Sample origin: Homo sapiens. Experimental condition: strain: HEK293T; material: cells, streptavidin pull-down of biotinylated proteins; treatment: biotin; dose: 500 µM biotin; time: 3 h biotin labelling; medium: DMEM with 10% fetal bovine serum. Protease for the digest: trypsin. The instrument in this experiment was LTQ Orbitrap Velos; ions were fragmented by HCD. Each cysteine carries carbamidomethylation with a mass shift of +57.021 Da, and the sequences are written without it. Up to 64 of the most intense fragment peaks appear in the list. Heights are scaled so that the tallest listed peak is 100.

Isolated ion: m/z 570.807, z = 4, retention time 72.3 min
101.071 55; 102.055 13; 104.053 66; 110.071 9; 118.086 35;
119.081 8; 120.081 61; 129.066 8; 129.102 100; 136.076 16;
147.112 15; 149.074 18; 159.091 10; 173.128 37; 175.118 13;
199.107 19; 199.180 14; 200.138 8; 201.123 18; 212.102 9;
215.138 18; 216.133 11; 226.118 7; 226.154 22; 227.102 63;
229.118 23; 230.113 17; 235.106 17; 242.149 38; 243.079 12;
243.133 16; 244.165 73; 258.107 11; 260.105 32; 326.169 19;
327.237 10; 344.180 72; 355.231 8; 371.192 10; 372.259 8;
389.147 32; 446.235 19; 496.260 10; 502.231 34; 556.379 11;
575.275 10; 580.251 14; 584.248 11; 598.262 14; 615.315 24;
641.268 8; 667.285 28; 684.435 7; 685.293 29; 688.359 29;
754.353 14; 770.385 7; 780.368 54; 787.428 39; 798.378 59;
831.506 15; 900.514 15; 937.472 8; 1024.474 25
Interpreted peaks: 101.07 imm Q; 102.06 imm E; 104.05 imm M; 120.08 imm F; 129.10 y_1-H2O; 147.11 y_1; 226.15 y_2-H2O; 243.08 b_2-NH3; 244.17 y_2; 260.11 b_2; 355.23 y_3-NH3; 371.19 QEL internal; 372.26 y_3; 389.15 b_3; 502.23 b_4; 556.38 y_5; 615.32 b_5; 684.44 y_6; 831.51 y_7
Candidate: MQELLQTQDFSKFQALKPK
How sure: 99%
Not ruled out: none
Modified residues: none
Monoisotopic mass: 2279.1984 Da
Bonds covered: 10 of 18
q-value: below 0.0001
Source protein: EH domain-containing protein 1 (EHD1, Q9H4M9)
Residues: 359-377
Protein's organism: Homo sapiens